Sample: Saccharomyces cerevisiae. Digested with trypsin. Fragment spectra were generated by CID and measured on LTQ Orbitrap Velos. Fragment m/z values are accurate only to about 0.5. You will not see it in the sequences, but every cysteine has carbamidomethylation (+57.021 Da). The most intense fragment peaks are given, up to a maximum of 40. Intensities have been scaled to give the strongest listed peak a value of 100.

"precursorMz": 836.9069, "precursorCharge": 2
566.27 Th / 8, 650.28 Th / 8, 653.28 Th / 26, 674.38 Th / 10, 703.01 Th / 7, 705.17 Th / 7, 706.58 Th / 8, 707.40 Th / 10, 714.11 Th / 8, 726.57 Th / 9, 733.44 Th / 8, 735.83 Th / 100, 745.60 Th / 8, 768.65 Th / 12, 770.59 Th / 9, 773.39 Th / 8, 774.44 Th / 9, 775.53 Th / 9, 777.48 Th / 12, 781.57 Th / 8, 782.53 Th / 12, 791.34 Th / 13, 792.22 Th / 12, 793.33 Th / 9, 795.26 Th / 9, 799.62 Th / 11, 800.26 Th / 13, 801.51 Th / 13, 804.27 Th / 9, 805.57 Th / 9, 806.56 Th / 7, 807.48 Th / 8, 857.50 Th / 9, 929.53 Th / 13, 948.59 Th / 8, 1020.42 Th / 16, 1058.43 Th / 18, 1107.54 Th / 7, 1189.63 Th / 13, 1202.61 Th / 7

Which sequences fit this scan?
AMPALMELYSIYDR 0.99

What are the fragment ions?
735.83 -> y12²⁺, 653.28 -> y5, 1058.43 -> y8, 1020.42 -> b9, 1189.63 -> y9, 929.53 -> y7, 857.50 -> b8, 566.27 -> y4, 1107.54 -> b10, 1202.61 -> b11-H2O

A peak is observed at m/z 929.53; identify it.
m/z 929.53 is y7: the last 7 residues (LYSIYDR), charge 1+.

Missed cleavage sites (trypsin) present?
It has none.

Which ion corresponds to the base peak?
Ion y12²⁺ is the peak at m/z 735.83: the last 12 residues (PALMELYSIYDR), charge 2+.

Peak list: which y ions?
y4, y5, y7, y8, y9 and y12.